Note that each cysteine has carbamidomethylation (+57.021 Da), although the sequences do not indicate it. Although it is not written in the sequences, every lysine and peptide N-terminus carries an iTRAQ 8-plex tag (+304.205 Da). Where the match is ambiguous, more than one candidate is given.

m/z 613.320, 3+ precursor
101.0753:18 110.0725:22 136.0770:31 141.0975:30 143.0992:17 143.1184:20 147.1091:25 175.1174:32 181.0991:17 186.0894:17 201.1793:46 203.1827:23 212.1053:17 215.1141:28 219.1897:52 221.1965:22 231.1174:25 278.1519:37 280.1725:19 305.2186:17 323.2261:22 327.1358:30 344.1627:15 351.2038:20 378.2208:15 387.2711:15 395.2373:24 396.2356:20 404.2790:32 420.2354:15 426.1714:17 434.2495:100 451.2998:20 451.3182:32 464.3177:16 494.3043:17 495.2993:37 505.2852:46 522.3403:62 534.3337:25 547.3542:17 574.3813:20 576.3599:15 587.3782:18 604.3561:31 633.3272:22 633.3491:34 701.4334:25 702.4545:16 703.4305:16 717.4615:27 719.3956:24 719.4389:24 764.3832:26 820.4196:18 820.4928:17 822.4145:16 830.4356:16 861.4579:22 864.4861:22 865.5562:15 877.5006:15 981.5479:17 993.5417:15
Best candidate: EAQLDEEGQFLVR (very strong)
Modifications: only the fixed ones
Calculated monoisotopic mass: 1836.9524 Da
Explained intensity: 18%
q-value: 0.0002
Measured neutral mass: 1836.938 Da
Order not fixed by the main ion series: L4-D5, E6-Q9, L11-V12
Peaks accounted for: b1 at 434.2495, b2 at 505.2852, b3 at 633.3491, y1 at 175.1174, y4 at 534.3337, b5 at 861.4579, y7-H2O at 830.4356, y3 at 387.2711

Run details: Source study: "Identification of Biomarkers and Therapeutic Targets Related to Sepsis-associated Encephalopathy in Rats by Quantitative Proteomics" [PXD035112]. The origin of the sample is Rattus norvegicus. The study looks for brain proteins altered in sepsis-associated encephalopathy in a rat model. Rats got cecal ligation and puncture (CLP) or sham surgery, whole brains were taken 24 h later, and pooled brain lysates from both groups were compared by isobaric-labelled quantitative proteomics. Sample conditions: strain: Sprague-Dawley; material: whole brain tissue; time: 24 h after surgery; mixed groups: cecal ligation and puncture sepsis and sham surgery. Proteins were cut into peptides with trypsin. The measurements were made on TripleTOF 5600.